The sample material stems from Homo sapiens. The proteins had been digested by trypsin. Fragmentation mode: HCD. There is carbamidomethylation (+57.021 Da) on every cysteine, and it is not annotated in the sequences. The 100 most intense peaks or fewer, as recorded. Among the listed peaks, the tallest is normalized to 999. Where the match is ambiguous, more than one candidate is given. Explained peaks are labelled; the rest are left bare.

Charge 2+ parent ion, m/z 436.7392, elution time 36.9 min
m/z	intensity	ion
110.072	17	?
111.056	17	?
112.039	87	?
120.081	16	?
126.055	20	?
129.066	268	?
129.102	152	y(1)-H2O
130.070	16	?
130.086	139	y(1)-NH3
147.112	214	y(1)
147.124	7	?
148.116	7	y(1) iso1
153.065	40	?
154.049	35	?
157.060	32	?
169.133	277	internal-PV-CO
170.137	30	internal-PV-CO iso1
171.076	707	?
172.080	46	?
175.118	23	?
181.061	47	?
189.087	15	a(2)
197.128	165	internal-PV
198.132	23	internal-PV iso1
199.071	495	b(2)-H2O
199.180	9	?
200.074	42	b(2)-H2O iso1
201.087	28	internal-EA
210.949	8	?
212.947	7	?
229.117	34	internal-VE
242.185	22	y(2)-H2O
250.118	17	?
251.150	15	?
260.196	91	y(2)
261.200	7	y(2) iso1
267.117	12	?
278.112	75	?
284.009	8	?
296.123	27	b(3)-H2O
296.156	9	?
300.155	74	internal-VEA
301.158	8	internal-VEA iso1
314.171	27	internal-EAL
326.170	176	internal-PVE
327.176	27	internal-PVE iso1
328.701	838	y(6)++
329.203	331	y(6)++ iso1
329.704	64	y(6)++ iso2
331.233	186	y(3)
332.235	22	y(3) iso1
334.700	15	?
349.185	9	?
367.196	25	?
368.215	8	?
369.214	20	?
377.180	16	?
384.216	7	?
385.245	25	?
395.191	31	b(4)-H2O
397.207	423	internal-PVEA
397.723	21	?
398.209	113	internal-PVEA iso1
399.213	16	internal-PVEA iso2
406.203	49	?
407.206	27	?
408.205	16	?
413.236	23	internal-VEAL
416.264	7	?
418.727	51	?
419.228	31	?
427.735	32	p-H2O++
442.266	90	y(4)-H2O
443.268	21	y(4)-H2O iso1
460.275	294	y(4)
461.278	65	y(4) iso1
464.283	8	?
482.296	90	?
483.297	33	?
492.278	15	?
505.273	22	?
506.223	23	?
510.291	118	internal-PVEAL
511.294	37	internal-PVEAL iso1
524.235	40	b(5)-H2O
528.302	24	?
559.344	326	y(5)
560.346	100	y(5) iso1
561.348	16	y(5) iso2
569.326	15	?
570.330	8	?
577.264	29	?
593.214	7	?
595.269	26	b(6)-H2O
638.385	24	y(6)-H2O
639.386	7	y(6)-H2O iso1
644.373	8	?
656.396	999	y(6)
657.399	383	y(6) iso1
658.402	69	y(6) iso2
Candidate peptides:
1) (ac)-SSPVEALK - 99%
Elemental formula: C38H65N9O14 | Calculated mass: 871.4651 Da | Mass error: -1.4 ppm | Explained intensity: 76% | Source protein: Anamorsin (CIAPIN1, Q6FI81) | Location: 19-26 | Organism: Homo sapiens | Observed mass: 871.464 Da | Order not fixed by the main ion series: S1-S2